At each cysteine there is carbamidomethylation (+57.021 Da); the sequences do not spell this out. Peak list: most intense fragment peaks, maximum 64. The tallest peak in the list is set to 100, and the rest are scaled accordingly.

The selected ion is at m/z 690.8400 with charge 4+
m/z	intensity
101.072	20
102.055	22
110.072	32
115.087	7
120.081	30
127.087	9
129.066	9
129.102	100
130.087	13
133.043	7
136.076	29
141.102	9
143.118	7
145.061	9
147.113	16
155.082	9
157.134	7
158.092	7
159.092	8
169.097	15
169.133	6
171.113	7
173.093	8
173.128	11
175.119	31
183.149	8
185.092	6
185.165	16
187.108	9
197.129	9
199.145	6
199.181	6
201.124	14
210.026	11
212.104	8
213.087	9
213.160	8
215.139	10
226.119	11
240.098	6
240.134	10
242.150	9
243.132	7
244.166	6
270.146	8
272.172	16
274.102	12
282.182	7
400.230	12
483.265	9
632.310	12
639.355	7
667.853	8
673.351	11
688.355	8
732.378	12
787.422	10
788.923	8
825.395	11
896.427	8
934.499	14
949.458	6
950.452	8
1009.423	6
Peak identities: 175.119 y(1) +R | 400.230 y(4) +PGA | 688.355 y(6) +CK | 787.422 y(7) +V | 934.499 y(8) +F | 639.355 y(12)^2+ | 667.853 y(13)^2+ +G | 732.378 y(14)^2+ +E | 788.923 y(15)^2+ +I | 145.061 b(2) +SG | 274.102 b(3) +E | 158.092 y(1)-NH3 | 212.104 internal-GGP | 226.119 internal-PGA | 101.072 imm. Q | 102.055 imm. E | 120.081 imm. F | 133.043 imm. C(cam)
Ranked matches: {"SGELQGGPDDNLIEGGGTKFVCKPGAR via the M+1 peak": 0.65, "SGELQGGPDDN(deam)LIEGGGTKFVCKPGAR": 0.15, "SGELQ(deam)GGPDDNLIEGGGTKFVCKPGAR": 0.10}
Species: Homo sapiens

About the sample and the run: Species sampled: Homo sapiens. Sample conditions: material: peripheral blood mononuclear cells; treatment: inflammatory stimulation plus dexamethasone; extract: nuclear proteins; method: Q Exactive LC-MS/MS. The digesting enzyme was trypsin. Fragmentation type: HCD.